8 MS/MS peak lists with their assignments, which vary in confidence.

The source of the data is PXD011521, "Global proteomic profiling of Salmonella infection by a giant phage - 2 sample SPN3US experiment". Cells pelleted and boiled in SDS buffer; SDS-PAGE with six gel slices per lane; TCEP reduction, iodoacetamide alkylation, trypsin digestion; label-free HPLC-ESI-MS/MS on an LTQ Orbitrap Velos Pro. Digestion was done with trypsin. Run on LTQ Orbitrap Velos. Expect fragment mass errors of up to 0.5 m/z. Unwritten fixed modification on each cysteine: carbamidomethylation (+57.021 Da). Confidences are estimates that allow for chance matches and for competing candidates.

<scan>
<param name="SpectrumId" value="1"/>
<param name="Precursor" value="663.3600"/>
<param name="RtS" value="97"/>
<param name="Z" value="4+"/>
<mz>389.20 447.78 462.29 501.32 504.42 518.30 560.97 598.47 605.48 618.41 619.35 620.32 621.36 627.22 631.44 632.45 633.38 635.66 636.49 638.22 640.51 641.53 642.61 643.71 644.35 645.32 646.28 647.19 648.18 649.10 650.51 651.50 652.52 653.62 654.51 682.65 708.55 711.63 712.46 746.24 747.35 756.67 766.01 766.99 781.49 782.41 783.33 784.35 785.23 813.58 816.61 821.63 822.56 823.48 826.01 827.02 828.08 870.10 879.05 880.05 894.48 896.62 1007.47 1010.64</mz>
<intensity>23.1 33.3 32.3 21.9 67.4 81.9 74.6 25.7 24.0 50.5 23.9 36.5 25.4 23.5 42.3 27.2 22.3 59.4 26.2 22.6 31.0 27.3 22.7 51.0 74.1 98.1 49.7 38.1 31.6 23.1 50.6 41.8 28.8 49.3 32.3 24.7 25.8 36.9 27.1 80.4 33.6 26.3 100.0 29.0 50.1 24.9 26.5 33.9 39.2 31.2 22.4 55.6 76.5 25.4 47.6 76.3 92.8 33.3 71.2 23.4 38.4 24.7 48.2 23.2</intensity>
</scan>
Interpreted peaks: 389.20 [y(3)], 518.30 [y(4)], 631.44 [y(5)], 746.24 [y(6)], 708.55 [y(12)++], 766.01 [y(13)++], 822.56 [y(14)++], 879.05 [y(15)++], 781.49 [b(8)], 894.48 [b(9)], 1007.47 [b(10)], 618.41 [b(12)++], 896.62 [b(17)++], 1010.64 [b(19)++], 501.32 [y(4)-NH3], 747.35 [y(6) isotope], 782.41 [b(8) isotope]
Putative peptide: LLQVGGNVLLLDEPTNDLDIETLR
Estimated confidence: highly likely
Lower-ranked matches: none found
Modified residues: none
Calculated monoisotopic mass: 2649.4225 Da
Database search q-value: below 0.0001

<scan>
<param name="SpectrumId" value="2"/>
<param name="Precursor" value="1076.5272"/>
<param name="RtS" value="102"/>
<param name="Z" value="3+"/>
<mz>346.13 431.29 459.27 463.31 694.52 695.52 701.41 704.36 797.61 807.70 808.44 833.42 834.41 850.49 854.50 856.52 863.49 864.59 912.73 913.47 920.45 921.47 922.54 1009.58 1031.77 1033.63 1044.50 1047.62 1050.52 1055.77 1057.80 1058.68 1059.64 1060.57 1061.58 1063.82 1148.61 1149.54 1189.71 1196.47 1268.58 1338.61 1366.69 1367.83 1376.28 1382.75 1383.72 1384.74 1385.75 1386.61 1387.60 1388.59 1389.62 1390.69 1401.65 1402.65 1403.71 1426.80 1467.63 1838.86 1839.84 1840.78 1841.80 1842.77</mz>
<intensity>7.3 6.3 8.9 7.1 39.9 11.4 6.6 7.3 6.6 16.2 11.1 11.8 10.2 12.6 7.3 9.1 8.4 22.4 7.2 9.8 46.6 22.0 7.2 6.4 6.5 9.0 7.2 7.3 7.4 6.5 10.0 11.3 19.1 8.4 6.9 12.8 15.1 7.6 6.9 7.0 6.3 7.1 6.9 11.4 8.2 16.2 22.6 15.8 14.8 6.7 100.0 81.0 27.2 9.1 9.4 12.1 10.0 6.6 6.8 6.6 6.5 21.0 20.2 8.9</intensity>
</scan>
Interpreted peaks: 463.31 [y(5)], 704.36 [y(7)], 833.42 [y(8)], 920.45 [y(9)], 1033.63 [y(10)], 1148.61 [y(11)], 1387.60 [y(14)], 694.52 [y(14)++], 346.13 [b(3)], 459.27 [b(4)], 864.59 [b(15)++], 1840.78 [b(16)], 1426.80 [b(26)++], 1376.28 [y(26)-H2O++], 431.29 [a(4)], 921.47 [y(9) isotope], 1149.54 [y(11) isotope], 1388.59 [y(14) isotope], 1841.80 [b(16) isotope]
Putative peptide: VVFLPDYNVSVAEM(ox)M(ox)IPAADISEQISTAGK
Estimated confidence: highly likely
Lower-ranked matches: none found
Modified residues: oxidation on M14 and oxidation on M15
Calculated monoisotopic mass: 3226.5778 Da
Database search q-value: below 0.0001

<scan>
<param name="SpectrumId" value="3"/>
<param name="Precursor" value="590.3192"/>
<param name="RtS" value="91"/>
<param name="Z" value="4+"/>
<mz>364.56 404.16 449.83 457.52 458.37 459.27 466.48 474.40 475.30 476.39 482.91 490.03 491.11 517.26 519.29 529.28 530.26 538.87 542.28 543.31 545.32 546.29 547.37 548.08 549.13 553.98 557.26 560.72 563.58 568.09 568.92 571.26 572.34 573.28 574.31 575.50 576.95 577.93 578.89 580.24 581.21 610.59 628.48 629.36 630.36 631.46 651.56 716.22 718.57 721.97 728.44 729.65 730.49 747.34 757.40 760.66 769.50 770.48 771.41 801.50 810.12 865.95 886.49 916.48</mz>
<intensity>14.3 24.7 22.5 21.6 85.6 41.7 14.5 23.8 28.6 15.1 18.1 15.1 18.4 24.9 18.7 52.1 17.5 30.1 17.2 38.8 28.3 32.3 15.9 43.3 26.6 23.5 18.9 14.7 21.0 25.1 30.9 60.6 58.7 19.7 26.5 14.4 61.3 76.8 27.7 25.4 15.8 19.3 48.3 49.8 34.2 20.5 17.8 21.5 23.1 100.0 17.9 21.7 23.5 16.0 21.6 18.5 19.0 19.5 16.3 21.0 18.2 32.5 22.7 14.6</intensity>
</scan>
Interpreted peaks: 458.37 [y(4)], 529.28 [y(5)], 628.48 [y(6)], 757.40 [y(7)], 886.49 [y(8)], 721.97 [y(13)++], 916.48 [b(9)], 801.50 [b(15)++], 865.95 [b(16)++ or y(16)++], 530.26 [y(5) isotope]
Putative peptide: GIPFTLSTVSVCPIEEVAPTIK
Estimated confidence: about even
Lower-ranked matches: GIPFTLSTVSVCPIEEVAPTLK (about even)

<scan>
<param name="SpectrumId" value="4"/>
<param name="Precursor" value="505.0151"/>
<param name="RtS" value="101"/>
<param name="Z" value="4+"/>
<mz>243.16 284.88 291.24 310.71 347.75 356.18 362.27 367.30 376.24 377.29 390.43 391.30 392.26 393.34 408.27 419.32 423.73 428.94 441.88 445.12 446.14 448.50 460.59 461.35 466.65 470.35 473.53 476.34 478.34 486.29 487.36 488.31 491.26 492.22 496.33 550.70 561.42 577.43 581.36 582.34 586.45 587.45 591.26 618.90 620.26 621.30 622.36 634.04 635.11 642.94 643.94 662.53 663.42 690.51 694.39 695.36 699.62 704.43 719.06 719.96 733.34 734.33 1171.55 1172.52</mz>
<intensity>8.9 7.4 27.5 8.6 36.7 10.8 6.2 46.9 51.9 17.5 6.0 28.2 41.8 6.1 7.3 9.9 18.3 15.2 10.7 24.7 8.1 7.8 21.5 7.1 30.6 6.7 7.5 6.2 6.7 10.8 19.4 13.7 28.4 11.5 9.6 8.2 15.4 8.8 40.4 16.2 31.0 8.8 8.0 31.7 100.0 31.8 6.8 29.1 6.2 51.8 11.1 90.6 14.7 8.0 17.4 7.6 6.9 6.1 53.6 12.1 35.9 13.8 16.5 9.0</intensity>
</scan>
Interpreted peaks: 362.27 [y(3)], 491.26 [y(4)], 620.26 [y(5)], 310.71 [y(5)++], 733.34 [y(6)], 367.30 [y(6)++], 423.73 [y(7)++], 561.42 [y(10)++], 618.90 [y(11)++], 662.53 [y(12)++], 719.06 [y(13)++], 243.16 [b(2)], 356.18 [b(3)], 581.36 [b(5)], 694.39 [b(6)], 347.75 [b(6)++], 550.70 [b(10)++], 1171.55 [b(11)], 586.45 [b(11)++], 642.94 [b(12)++], 699.62 [b(13)++], 577.43 [b(11)-H2O++], 634.04 [b(12)-H2O++], 690.51 [b(13)-H2O++], 492.22 [y(4) isotope], 582.34 [b(5) isotope], 621.30 [y(5) isotope], 695.36 [b(6) isotope], 734.33 [y(6) isotope], 1172.52 [b(11) isotope]
Putative peptide: LELPQLSDFGALLEEQSK
Estimated confidence: almost certain
Lower-ranked matches: none found
Modified residues: none
Calculated monoisotopic mass: 2016.0415 Da
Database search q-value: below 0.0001

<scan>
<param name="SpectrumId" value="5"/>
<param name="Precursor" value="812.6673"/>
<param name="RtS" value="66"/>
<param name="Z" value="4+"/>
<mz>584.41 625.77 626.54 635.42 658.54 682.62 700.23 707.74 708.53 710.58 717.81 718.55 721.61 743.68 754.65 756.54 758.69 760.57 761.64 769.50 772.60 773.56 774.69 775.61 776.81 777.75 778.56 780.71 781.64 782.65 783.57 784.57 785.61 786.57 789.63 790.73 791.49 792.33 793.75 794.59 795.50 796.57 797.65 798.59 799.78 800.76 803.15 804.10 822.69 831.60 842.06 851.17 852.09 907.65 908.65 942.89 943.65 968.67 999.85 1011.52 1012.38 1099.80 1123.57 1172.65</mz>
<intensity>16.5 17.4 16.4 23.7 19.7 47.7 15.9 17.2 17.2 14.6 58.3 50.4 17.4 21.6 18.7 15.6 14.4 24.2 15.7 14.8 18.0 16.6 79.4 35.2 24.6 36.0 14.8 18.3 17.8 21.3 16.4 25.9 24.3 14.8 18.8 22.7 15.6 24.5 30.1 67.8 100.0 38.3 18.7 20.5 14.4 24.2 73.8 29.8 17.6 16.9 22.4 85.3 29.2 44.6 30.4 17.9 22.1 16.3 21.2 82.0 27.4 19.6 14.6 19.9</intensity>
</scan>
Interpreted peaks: 635.42 [y(5)], 793.75 [y(15)++], 851.17 [y(17)++], 907.65 [y(18)++], 942.89 [y(19)++], 1099.80 [y(22)++], 682.62 [b(12)++], 717.81 [b(13)++], 774.69 [b(14)++], 803.15 [b(15)++], 831.60 [b(16)++], 822.69 [y(16)++ or b(16)-H2O++], 999.85 [y(20)++ or y(29)+++]
Putative peptide: HIEHSLPHVAELALGGTAVGTGLNTHPEYAR
Estimated confidence: almost certain
Lower-ranked matches: none found
Modified residues: none
Calculated monoisotopic mass: 3246.6534 Da
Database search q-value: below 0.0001

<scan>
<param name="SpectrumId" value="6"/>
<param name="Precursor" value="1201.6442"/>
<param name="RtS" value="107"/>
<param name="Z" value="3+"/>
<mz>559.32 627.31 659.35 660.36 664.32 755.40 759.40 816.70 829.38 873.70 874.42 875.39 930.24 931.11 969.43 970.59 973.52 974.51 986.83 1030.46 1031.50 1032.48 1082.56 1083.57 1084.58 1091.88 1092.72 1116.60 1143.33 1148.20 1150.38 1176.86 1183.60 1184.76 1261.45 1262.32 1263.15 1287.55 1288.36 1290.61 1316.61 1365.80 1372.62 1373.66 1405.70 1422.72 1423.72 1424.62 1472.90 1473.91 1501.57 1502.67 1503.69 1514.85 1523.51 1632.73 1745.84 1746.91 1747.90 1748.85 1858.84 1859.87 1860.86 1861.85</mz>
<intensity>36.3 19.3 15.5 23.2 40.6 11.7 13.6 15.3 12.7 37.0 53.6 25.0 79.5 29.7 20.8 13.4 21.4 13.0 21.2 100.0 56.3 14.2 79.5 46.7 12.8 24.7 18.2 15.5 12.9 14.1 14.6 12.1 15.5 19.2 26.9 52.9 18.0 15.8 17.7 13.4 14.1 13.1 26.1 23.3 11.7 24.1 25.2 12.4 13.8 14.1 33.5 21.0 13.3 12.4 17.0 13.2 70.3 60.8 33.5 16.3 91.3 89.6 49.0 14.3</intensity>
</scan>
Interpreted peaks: 559.32 [y(5)], 660.36 [y(6)], 759.40 [y(7)], 874.42 [y(8)], 973.52 [y(9)], 1030.46 [y(10)], 1372.62 [y(14)], 1501.57 [y(15)], 1858.84 [y(18)], 930.24 [y(18)++], 1261.45 [y(24)++], 1745.84 [y(33)++], 627.31 [b(6)], 755.40 [b(7)], 816.70 [b(15)++], 1116.60 [b(20)++], 1287.55 [b(24)++], 1422.72 [b(27)++], 1183.60 [y(12)-NH3], 1290.61 [b(12)-NH3], 875.39 [y(8) isotope], 974.51 [y(9) isotope], 1031.50 [y(10) isotope], 1373.66 [y(14) isotope], 1502.67 [y(15) isotope], 1859.87 [y(18) isotope]
Putative peptide: ITLQNGKLNVPENPIIPFIEGDGIGVDVTPAMLK
Estimated confidence: almost certain
Lower-ranked matches: none found
Modified residues: none
Calculated monoisotopic mass: 3601.9430 Da
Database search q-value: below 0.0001

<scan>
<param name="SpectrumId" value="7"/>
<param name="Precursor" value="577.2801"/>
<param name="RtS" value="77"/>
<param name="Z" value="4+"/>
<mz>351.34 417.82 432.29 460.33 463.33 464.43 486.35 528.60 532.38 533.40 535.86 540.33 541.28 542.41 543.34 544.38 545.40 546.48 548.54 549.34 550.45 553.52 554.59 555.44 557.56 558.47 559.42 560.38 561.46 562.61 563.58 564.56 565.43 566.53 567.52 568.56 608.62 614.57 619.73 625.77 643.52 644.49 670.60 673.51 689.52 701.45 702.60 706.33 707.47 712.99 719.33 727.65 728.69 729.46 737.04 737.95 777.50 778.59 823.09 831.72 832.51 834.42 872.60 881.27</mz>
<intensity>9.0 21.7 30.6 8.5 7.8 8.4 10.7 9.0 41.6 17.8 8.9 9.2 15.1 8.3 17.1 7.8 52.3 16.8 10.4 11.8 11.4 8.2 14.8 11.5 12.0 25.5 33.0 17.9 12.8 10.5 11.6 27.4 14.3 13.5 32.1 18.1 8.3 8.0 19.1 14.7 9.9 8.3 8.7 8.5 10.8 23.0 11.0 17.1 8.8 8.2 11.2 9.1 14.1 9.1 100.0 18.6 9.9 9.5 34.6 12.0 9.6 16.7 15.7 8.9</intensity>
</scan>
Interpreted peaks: 432.29 [y(3)], 545.40 [y(4)], 701.45 [y(6)], 832.51 [y(7)], 737.04 [y(13)++], 486.35 [b(5)], 543.34 [b(6)], 706.33 [b(7)], 834.42 [b(8)], 673.51 [b(13)++], 823.09 [b(16)-H2O++], 544.38 [b(6) isotope], 546.48 [y(4) isotope], 702.60 [y(6) isotope], 707.47 [b(7) isotope]
Putative peptide: MPSAVGYQPTLAEEMGVLQER
Estimated confidence: highly likely
Lower-ranked matches: none found
Modified residues: none
Calculated monoisotopic mass: 2305.1083 Da
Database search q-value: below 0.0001

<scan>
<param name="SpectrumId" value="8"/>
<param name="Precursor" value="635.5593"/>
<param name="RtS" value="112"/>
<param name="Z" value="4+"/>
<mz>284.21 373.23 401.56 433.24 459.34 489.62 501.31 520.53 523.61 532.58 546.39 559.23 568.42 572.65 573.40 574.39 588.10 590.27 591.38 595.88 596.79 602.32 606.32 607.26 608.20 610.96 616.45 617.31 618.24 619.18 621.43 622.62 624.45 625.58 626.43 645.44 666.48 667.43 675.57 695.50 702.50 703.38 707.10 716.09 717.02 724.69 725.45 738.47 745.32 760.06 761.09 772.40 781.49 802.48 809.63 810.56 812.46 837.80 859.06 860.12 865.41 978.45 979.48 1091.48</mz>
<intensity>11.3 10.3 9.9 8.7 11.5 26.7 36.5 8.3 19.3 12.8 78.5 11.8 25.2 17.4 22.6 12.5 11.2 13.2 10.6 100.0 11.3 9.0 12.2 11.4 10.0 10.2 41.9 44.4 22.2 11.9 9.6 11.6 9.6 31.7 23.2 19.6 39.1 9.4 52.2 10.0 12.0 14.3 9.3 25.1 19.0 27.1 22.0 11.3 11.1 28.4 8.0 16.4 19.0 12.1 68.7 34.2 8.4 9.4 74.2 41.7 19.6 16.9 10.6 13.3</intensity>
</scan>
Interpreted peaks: 501.31 [y(4)], 745.32 [y(6)], 802.48 [y(7)], 459.34 [y(8)++], 568.42 [y(10)++], 625.58 [y(11)++], 675.57 [y(12)++], 781.49 [y(14)++], 865.41 [b(8)], 978.45 [b(9)], 1091.48 [b(10)], 595.88 [b(11)++], 645.44 [b(12)++], 738.47 [b(14)++], 546.39 [b(10)++ or b(5)-H2O], 979.48 [b(9) isotope]
Putative peptide: VMSM(ox)VDSVLLVVDAFDGPM(ox)PQTR
Estimated confidence: about even
Lower-ranked matches: VM(ox)SMVDSVLLVVDAFDGPM(ox)PQTR (about even)